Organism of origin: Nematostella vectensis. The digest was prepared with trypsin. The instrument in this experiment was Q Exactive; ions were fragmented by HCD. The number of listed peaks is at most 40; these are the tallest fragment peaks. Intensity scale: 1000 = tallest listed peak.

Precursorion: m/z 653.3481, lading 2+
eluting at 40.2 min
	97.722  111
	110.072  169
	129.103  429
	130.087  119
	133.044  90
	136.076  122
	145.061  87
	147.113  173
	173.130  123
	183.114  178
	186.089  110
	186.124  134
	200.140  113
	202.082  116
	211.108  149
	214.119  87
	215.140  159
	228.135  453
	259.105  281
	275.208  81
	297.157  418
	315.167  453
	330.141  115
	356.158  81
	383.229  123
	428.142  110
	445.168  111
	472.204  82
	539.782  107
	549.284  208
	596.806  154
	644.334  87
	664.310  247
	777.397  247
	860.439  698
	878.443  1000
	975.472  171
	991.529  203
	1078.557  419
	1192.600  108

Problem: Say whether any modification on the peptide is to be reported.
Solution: Yes, carbamidomethylation on C9.

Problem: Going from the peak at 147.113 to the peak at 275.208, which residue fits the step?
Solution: The separation is 128.095, consistent with lysine (K) at residue mass 128.095.

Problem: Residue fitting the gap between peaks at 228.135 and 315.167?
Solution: The peaks are 87.032 apart, matching serine (S) with residue mass 87.032.

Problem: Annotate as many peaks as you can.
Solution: y1 = 147.113, y2 = 275.208, y4 = 549.284, y5 = 664.310, y6 = 777.397, y7 = 878.443, y8 = 991.529, y9 = 1078.557, y9++ = 539.782, y10 = 1192.600, y10++ = 596.806, b2 = 228.135, b3 = 315.167, y1-H2O = 129.103, y1-NH3 = 130.087, y7-H2O = 860.439, b2-NH3 = 211.108, b3-H2O = 297.157, a2 = 200.140, prec-H2O++ = 644.334, internal-NS = 202.082, internal-IT = 215.140, C(cam) immonium = 133.044

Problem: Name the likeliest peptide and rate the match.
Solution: INSITLDNC(cam)KK, 99%

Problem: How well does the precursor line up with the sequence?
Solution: With a calculated m/z of 653.3452, the error comes to +4.4 ppm.

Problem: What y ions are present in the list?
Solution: y1, y2, y4, y5, y6, y7, y8, y9 and y10.